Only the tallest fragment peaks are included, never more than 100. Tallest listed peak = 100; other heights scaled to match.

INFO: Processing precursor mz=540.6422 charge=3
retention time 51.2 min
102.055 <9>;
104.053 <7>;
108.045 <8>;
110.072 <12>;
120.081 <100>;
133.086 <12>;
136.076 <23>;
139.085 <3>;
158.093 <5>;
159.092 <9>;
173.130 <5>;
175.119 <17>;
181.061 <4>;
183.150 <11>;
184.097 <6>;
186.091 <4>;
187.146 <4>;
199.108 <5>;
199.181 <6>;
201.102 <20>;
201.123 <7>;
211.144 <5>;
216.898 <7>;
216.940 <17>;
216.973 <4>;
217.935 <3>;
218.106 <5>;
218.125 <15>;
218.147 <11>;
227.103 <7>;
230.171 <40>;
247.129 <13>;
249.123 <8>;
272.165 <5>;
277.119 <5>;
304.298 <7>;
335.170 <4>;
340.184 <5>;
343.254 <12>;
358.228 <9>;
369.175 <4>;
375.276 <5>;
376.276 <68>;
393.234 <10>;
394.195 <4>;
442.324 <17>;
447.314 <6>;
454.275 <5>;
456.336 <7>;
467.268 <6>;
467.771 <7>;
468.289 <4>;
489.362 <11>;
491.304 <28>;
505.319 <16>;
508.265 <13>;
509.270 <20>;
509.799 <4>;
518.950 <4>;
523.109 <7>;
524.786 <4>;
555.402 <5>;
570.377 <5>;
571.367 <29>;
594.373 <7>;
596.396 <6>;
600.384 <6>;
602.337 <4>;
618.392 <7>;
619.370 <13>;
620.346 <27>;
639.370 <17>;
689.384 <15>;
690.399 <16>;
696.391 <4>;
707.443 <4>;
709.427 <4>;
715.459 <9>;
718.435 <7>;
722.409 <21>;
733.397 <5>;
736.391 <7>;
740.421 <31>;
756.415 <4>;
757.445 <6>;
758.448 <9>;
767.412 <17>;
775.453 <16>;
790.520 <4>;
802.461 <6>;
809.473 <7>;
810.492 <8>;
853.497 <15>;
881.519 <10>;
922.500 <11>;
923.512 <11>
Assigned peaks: 376.276: y1 +K(+229.16), 491.304: y2 +D, 620.346: y3 +E, 767.412: y4 +F, 393.234: b1 +(+229.16)-Y, 639.370: b3 +FV, 740.421: b4 +T, 853.497: b5 +L, 602.337: y3-H2O, 722.409: b4-H2O, 102.055: imm E, 120.081: imm F, 136.076: imm Y, 230.171: tag ion
ID: (+229.16)-YFVTLFEDK(+229.16) (confident)
Theoretical neutral mass: 1618.9012 Da; Species: Rattus norvegicus; Residues the ladder does not order: F2-V3

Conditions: This sample is of Rattus norvegicus origin. Recorded for this sample: material: adenohypophysis; multiplexed conditions: negative control and GnRH (gonadorelin) treated. Digest: trypsin. The peptide ions were fragmented by HCD; the mass spectrometer was Q Exactive HF.